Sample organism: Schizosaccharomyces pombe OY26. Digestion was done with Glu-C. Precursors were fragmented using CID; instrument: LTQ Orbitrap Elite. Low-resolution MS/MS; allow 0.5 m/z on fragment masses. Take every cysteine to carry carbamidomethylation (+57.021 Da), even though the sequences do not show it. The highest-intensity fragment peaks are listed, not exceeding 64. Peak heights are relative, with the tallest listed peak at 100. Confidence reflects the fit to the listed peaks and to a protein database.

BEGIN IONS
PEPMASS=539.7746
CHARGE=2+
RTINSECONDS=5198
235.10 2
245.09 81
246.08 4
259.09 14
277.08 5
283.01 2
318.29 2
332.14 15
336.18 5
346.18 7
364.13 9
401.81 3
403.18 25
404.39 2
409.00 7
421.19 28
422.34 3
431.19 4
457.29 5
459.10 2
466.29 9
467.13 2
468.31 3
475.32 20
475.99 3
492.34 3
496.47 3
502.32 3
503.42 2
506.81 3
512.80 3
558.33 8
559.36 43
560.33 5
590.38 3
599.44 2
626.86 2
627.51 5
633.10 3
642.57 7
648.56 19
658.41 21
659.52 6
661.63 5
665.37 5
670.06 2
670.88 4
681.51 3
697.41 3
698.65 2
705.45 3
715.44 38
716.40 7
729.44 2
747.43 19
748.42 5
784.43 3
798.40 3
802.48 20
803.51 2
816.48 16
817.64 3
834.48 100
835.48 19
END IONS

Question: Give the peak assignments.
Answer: 245.09 [y2] | 259.09 [b2-H2O] | 277.08 [b2] | 332.14 [y3] | 336.18 [a3] | 346.18 [b3-H2O] | 364.13 [b3] | 403.18 [b4-H2O] | 421.19 [b4] | 422.34 [b4 13C] | 431.19 [y4] | 466.29 [b9 2+ or y9-H2O 2+] | 475.32 [y9 2+] | 502.32 [b5-H2O] | 559.36 [y5] | 560.33 [y5 13C] | 658.41 [y6] | 659.52 [y6 13C] | 697.41 [y7-H2O] | 715.44 [y7] | 716.40 [y7 13C] | 729.44 [b7-H2O] | 747.43 [b7] | 748.42 [b7 13C] | 784.43 [y8-H2O] | 802.48 [y8] | 803.51 [y8 13C] | 816.48 [b8-H2O] | 817.64 [b8-H2O 13C] | 834.48 [b8] | 835.48 [b8 13C]

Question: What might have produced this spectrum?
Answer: (+42.01)-SFSGVKVSPE (prob. 99%)

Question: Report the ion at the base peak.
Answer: The m/z 834.48 peak is b8, meaning the first 8 residues (SFSGVKVS), charge 1+.

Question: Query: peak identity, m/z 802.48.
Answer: The peak at m/z 802.48 belongs to y8, i.e. the last 8 residues (SGVKVSPE), charge 1+.

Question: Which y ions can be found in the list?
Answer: y2, y3, y4, y5, y6, y7, y8 and y9.

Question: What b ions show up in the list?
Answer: b2, b3, b4, b7 and b8.